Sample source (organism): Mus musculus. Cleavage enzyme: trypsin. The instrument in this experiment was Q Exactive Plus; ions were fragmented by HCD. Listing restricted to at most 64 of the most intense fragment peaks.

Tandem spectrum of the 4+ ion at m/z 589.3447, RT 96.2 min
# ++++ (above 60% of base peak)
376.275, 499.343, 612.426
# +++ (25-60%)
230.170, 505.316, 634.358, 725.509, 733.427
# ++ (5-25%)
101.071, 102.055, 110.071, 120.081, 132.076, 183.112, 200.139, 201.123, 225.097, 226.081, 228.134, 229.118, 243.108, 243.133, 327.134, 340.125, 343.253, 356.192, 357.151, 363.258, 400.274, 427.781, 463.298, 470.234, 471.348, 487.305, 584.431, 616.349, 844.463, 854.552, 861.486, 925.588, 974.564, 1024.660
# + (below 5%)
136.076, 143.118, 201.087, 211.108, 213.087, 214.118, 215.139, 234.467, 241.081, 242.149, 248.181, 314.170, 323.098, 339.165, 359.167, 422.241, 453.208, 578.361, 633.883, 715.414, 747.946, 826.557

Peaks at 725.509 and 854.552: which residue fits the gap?
The gap equals 129.043 and corresponds to glutamate (E), which has a residue mass of 129.043.

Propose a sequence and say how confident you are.
  [TMT6plex]-LGVILEAVNQNLQVEEK[TMT6plex], 99%

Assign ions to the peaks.
101.071 is Imm-Q, 102.055 is Imm-E, 200.139 is int. NL-CO, 201.087 is int. EA, 201.123 is int. VE-CO, 211.108 is int. VE-H2O, 214.118 is int. VN, 215.139 is int. LE-CO, 228.134 is int. NL, 229.118 is int. VE, 230.170 is cleaved tag, 242.149 is int. LQ, 243.108 is int. NQ, 243.133 is int. LE, 314.170 is int. LEA, 343.253 is b1+, 356.192 is int. QNL, 357.151 is int. NQN, 376.275 is y1+, 400.274 is b2+, 422.241 is y5-H2O++, 470.234 is int. NQNL, 471.348 is a3+, 487.305 is y2-H2O+, 499.343 is b3+, 505.316 is y2+, 584.431 is a4+, 612.426 is b4+, 616.349 is y3-H2O+, 634.358 is y3+, 715.414 is y4-H2O+, 725.509 is b5+, 733.427 is y4+, 826.557 is a6+, 844.463 is y5-NH3+, 854.552 is b6+, 861.486 is y5+, 925.588 is b7+, 974.564 is y6+, 1024.660 is b8+

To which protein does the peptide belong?
Gamma-parvin (Parvg, Q9ERD8), residues 106 to 122.